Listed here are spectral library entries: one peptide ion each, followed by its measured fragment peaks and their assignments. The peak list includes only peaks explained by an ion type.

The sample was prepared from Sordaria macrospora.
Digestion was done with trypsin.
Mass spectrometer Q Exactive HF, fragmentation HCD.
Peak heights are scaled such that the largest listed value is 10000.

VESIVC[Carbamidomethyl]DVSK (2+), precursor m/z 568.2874
84.045(422) <imm. E-H2O>, 84.082(488) <imm. K-NH3>,
86.097(4065) <imm. L/I>, 102.055(1288) <imm. E>,
129.103(537) <y1-H2O>, 147.114(414) <y1>,
201.124(10000) <a2>, 216.136(431) <y2-H2O>,
217.084(365) <internal ES>, 229.118(4746) <b2>,
234.146(1339) <y2>, 276.064(509) <internal C[Carbamidomethyl]D>,
298.140(1500) <b3-H2O>, 300.191(974) <internal SIV>,
316.152(1071) <b3>, 333.213(1329) <y3>,
375.134(2908) <internal VC[Carbamidomethyl]D>, 411.225(361) <b4-H2O>,
448.240(1046) <y4>, 474.204(431) <internal VC[Carbamidomethyl]DV>,
608.272(3684) <y5>, 707.339(4031) <y6>,
820.430(526) <y7>, 907.455(3989) <y8>,
1036.497(522) <y9>
Confidence: 0.99

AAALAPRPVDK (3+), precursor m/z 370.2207
84.082(3193) <imm. K-NH3>, 86.097(8589) <imm. L/I>,
115.087(10000) <a2>, 129.103(773) <y1-H2O>,
130.087(1809) <y1-NH3>, 143.082(7402) <b2>,
147.113(1528) <y1>, 157.134(9512) <internal AL-CO>,
169.098(584) <internal AP>, 185.128(6611) <internal AL>,
214.119(443) <b3>, 254.161(1642) <internal PR>,
256.167(1560) <internal AAL>, 262.141(1729) <y2>,
325.197(540) <internal APR>, 356.210(492) <y6 2+>,
458.264(538) <y4>, 565.308(1952) <internal PRPVD>,
711.415(7031) <y6>, 782.455(3862) <y7>
Confidence: 0.99

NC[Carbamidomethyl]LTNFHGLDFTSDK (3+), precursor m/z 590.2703
129.103(7188) <y1-H2O>, 130.086(5086) <y1-NH3>,
147.113(5185) <y1>, 247.086(1443) <a2>,
258.056(1318) <b2-NH3>, 262.139(1953) <y2>,
275.081(4910) <b2>, 349.171(5500) <y3>,
450.218(3727) <y4>, 597.284(4399) <y5>,
712.315(1744) <y6>, 882.420(10000) <y8>,
1019.477(6154) <y9>
Confidence: 0.99

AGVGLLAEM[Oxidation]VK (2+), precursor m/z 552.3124
84.045(1708) <imm. E-H2O>, 84.082(1901) <imm. K-NH3>,
86.097(10000) <imm. L/I>, 101.072(913) <a2>,
129.067(634) <b2>, 129.103(2632) <y1-H2O>,
130.086(797) <y1-NH3>, 147.113(1652) <y1>,
228.135(1342) <b3>, 257.163(527) <a4>,
285.157(615) <b4>, 329.219(547) <y3-CH4SO>,
529.299(1890) <y5-CH4SO>, 593.296(2341) <y5>,
642.381(1625) <y6-CH4SO>, 706.376(2468) <y6>,
812.485(2277) <y8-CH4SO>, 876.484(2141) <y8>
Confidence: 0.99